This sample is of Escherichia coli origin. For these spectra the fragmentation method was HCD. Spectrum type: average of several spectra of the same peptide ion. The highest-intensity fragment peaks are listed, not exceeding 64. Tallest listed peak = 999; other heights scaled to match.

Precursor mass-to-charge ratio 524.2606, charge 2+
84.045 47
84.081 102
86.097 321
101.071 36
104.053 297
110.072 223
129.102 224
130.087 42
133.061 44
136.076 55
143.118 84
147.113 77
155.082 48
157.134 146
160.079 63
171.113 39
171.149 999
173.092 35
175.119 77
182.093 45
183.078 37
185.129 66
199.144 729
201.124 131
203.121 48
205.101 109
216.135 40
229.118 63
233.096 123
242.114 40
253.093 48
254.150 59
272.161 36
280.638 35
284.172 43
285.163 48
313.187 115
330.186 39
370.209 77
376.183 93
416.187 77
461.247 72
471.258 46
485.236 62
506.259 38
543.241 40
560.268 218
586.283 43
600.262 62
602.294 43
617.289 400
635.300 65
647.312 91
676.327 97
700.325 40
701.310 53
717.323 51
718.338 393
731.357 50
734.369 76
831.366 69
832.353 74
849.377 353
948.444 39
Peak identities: 133.06 is y1, 376.18 is y3, 560.27 is y5, 280.64 is y5 2+, 617.29 is y6, 718.34 is y7, 849.38 is y8, 948.44 is y9, 199.14 is b2, 330.19 is b3, 543.24 is y5-NH3, 600.26 is y6-NH3, 700.33 is y7-H2O, 701.31 is y7-NH3, 831.37 is y8-H2O, 832.35 is y8-NH3, 416.19 is y8-H2O 2+, 171.15 is a2, 155.08 is internal-GP, 205.10 is internal-MT-CO, 216.14 is internal-SK, 233.10 is internal-MT, 242.11 is internal-GPS, 313.19 is internal-PSK, 370.21 is internal-GPSK, 84.08 is immonium K-NH3, 104.05 is immonium M
Candidates, best first:
#1 VVMTGPSKDN, very strong
Mods: none | Share of listed intensity explained: 62% | Stretches of unproven order: P6-S7, K8-D9